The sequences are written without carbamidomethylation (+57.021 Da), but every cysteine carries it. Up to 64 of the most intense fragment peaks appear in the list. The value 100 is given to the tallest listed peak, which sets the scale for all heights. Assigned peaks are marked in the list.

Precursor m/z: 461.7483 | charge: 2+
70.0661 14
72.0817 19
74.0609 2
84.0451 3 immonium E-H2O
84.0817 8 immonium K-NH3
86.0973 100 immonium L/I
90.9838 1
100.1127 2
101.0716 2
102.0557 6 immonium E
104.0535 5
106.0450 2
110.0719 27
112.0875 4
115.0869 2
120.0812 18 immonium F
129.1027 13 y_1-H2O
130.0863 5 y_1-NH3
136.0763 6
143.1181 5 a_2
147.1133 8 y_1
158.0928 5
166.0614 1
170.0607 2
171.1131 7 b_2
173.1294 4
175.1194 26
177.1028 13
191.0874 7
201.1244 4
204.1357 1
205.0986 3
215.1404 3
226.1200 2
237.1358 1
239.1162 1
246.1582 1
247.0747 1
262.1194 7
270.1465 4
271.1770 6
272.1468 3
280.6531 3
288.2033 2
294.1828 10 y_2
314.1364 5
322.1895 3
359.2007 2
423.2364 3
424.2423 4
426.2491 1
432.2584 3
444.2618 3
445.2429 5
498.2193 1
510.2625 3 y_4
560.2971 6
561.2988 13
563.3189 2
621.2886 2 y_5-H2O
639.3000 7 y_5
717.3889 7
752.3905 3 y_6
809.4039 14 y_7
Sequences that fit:
* LGLESEFK - 99%
Modifications: none
Monoisotopic mass: 921.4807 Da
Precursor error: +1.4 ppm
Intensity explained: 47%
Backbone bonds with an ion: 6 of 7
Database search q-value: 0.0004
Taxon: Streptomyces rimosus

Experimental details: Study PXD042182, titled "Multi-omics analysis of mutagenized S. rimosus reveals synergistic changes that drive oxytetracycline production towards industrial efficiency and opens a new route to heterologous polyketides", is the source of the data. The sample was taken from Streptomyces rimosus subsp. rimosus. Sample conditions: material: cells. Digestion protease: trypsin. Spectra from Q Exactive HF. Fragment m/z values are singly charged equivalents where a charge could be assigned, and as recorded otherwise.